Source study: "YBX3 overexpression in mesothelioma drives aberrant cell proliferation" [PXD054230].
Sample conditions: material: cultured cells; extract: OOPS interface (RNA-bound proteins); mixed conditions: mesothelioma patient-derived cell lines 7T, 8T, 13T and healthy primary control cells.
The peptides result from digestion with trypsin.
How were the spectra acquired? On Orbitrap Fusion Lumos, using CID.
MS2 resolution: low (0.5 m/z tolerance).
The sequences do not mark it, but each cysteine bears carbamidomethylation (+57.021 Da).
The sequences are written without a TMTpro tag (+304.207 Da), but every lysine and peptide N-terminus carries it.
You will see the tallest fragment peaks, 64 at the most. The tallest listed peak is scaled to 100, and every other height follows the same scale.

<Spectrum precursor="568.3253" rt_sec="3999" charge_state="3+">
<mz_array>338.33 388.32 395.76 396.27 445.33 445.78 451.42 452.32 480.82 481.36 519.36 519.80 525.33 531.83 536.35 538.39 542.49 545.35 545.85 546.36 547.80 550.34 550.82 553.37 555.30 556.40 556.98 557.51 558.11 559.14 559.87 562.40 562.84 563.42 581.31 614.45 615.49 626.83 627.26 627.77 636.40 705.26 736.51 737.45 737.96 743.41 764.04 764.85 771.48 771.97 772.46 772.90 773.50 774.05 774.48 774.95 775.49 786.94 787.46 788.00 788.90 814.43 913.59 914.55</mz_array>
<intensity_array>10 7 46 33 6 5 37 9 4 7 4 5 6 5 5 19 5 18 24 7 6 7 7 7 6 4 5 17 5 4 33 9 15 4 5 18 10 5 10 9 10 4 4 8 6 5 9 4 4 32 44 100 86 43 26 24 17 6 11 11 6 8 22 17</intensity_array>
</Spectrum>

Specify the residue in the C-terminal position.
It is lysine (K).

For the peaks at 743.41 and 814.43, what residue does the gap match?
The spacing of 71.02 matches alanine (A), whose residue mass is 71.04.

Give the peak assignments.
451.42 is y1; 614.45 is y2; 743.41 is y3; 814.43 is y4; 913.59 is y5; 338.33 is b3(2+); 395.76 is b4(2+); 445.33 is b5(2+); 480.82 is b6(2+); 545.35 is b7(2+); 627.26 is b8(2+); 542.49 is b2-H2O; 562.40 is parent-H2O(3+); 452.32 is y1 13C

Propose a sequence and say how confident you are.
VRDDVAEYK, confident, 99%

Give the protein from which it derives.
Bystin (BYSL, Q13895), residues 258 to 266.

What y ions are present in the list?
y1, y2, y3, y4 and y5.

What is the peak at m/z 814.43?
m/z 814.43 is due to y4, that is, the last 4 residues (AEYK), charge 1+.